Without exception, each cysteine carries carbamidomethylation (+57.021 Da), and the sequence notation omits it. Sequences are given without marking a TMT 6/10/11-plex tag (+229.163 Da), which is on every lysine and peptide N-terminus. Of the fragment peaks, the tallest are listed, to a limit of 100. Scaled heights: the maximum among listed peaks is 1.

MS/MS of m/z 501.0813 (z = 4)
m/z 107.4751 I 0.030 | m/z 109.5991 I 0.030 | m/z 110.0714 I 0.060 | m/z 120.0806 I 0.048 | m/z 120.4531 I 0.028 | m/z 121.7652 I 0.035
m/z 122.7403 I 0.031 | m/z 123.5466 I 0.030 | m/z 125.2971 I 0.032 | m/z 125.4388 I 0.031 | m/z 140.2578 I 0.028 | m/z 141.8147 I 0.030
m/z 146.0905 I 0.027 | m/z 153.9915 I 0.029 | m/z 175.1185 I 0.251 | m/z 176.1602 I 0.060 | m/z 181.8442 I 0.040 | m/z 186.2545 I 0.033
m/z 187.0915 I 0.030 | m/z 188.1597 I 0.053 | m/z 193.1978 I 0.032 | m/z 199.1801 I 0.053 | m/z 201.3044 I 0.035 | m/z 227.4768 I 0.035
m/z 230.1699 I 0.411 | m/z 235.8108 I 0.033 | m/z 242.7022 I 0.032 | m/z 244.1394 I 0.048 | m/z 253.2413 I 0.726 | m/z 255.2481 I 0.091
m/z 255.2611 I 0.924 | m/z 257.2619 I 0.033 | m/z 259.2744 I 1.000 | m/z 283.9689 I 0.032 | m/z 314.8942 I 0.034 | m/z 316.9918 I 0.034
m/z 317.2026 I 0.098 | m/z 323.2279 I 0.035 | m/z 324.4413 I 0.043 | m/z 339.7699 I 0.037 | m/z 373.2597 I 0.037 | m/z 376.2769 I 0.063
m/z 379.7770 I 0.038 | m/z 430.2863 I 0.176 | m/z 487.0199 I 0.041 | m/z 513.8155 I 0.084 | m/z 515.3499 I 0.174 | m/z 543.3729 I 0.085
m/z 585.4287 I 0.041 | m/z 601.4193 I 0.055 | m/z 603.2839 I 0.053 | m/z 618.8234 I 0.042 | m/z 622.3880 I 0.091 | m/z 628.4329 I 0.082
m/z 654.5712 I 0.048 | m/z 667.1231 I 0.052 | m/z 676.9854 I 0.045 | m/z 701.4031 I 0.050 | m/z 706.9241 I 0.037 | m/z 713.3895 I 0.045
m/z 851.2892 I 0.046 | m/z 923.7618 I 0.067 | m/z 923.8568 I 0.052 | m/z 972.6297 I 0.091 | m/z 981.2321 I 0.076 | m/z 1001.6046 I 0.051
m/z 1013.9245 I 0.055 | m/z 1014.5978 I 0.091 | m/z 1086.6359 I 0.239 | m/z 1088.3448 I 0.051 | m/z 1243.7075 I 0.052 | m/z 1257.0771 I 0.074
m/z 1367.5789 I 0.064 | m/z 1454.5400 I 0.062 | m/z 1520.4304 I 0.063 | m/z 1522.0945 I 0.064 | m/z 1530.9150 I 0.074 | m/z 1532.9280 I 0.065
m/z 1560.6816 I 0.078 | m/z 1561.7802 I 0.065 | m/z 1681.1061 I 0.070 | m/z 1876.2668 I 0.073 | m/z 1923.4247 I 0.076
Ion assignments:
mz,ion
175.1185,y1
379.7770,y4^2+
972.6297,y6
317.2026,b1
430.2863,b2
543.3729,b3
622.3880,b7^2+
515.3499,y2-NH3
628.4329,y3-NH3
230.1699,intact tag
Match: SLIKEVDIIKR, fairly confident, 90%
Theoretical neutral mass: 2000.2966 Da; Explained intensity: 19%; Source protein: Tektin (MGAL_10B037938, A0A8B6HQ37); Species: Mytilus galloprovincialis; Measured neutral mass: 2000.296 Da; Order not shown by the fragments: K4-E5, V6-D7, I8-K10

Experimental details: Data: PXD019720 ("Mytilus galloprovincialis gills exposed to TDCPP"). Sample organism: Mytilus galloprovincialis. Digested with trypsin. These spectra were measured on LTQ Orbitrap Elite.